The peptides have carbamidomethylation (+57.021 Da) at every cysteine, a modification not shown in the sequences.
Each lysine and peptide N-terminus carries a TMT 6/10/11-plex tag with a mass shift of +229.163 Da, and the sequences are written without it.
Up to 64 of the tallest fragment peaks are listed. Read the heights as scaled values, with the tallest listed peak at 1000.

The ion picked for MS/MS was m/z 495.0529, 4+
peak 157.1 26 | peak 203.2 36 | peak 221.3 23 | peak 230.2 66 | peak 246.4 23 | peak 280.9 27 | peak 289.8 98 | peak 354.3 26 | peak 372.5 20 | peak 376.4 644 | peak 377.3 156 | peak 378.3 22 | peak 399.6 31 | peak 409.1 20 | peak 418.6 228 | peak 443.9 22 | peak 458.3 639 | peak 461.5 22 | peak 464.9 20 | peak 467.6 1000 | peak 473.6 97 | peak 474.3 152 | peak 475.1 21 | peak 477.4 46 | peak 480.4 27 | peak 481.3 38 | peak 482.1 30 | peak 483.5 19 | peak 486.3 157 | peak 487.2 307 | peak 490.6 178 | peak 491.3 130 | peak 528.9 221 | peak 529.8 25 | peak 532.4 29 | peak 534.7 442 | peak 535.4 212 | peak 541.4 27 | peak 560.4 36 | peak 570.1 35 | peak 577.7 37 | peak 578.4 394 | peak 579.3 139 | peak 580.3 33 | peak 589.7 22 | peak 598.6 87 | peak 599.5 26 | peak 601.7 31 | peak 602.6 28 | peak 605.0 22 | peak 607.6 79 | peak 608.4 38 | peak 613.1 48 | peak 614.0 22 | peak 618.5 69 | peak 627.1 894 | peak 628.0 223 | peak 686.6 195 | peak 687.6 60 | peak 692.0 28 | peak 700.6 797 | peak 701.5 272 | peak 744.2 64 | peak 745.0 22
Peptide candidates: {"RKPIAGGGGFSDK": "99%"}
Modified residues: only the fixed ones; Formula: C80[13C]12H152N21[15N]3O23; Precursor mass error: +2.5 ppm; Intensity explained: 57%; Backbone bonds with an ion: 5 of 12; Source protein: CD99 antigen-like protein 2 (CD99L2, Q8TCZ2); Organism: Homo sapiens; Measured neutral mass: 1976.182 Da; Residues the ladder does not order: R1-G8
Fragment matches:
peak 157.1 26 none | peak 203.2 36 none | peak 221.3 23 none | peak 230.2 66 none | peak 246.4 23 none | peak 280.9 27 none | peak 289.8 98 y3(2+) | peak 354.3 26 none | peak 372.5 20 none | peak 376.4 644 y1 | peak 377.3 156 y1 iso1 | peak 378.3 22 none | peak 399.6 31 none | peak 409.1 20 none | peak 418.6 228 b9(3+) | peak 443.9 22 none | peak 458.3 639 none | peak 461.5 22 none | peak 464.9 20 none | peak 467.6 1000 b10(3+) | peak 473.6 97 none | peak 474.3 152 y2-NH3 | peak 475.1 21 none | peak 477.4 46 none | peak 480.4 27 none | peak 481.3 38 none | peak 482.1 30 none | peak 483.5 19 none | peak 486.3 157 none | peak 487.2 307 none | peak 490.6 178 none | peak 491.3 130 y2 | peak 528.9 221 none | peak 529.8 25 none | peak 532.4 29 none | peak 534.7 442 b12(3+) | peak 535.4 212 none | peak 541.4 27 none | peak 560.4 36 none | peak 570.1 35 none | peak 577.7 37 none | peak 578.4 394 y3 | peak 579.3 139 y3 iso1 | peak 580.3 33 none | peak 589.7 22 none | peak 598.6 87 b8(2+) | peak 599.5 26 none | peak 601.7 31 none | peak 602.6 28 none | peak 605.0 22 none | peak 607.6 79 none | peak 608.4 38 none | peak 613.1 48 none | peak 614.0 22 none | peak 618.5 69 none | peak 627.1 894 b9(2+) | peak 628.0 223 none | peak 686.6 195 none | peak 687.6 60 none | peak 692.0 28 none | peak 700.6 797 b10(2+) | peak 701.5 272 none | peak 744.2 64 none | peak 745.0 22 none

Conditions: Sampled organism(s): Homo sapiens. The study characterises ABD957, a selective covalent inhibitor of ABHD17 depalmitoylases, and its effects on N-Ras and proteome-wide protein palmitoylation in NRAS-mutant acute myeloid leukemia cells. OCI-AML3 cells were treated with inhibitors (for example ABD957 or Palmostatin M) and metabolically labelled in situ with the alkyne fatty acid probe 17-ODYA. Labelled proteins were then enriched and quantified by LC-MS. Sample details: strain: OCI-AML3; material: cells. Proteins were subjected to digestion with trypsin. Acquired with CID fragmentation. Fragment masses are of low resolution, good to about 0.5 m/z.